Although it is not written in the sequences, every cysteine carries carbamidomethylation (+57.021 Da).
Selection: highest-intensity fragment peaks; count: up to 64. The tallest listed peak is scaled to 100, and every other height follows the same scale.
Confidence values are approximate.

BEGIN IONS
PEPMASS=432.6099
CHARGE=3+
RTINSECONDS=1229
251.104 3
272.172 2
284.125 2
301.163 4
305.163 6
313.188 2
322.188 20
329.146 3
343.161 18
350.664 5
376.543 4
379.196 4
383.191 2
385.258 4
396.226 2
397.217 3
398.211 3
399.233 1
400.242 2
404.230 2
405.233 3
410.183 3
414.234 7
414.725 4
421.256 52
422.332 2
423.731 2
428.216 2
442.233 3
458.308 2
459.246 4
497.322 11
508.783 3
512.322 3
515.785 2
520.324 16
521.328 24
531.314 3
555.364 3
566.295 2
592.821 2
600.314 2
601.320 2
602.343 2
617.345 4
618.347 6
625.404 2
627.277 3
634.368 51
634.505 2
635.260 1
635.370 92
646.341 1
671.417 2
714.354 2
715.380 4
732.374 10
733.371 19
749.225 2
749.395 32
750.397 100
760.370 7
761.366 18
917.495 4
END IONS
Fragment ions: 385.258 is y3 | 512.322 is b4 | 671.417 is y6 | 625.404 is b5 | 399.233 is b3
Call: RLELLSAKPLR - high, 90%
Mods: none; Formula: C58H106N18O15; Theoretical neutral mass: 1294.8085 Da; Mass error: -0.5 ppm; Explained intensity: 2%; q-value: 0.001; Neutral mass: 1294.808 Da
Likely also present: LDNVVFR [z=2] - 322.188 is y2 | 343.161 is b3 | 421.256 is y3 | 442.233 is b4 | 520.324 is y4 | 634.368 is y5 | 749.395 is y6

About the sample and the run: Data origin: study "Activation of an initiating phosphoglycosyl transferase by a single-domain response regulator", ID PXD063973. Biological source: Myxococcus xanthus DK 1622. Sample conditions: strain: DK1622 background; material: cells. Enzyme used for proteolysis: trypsin. Instrument = Orbitrap Exploris 480; fragmentation = HCD.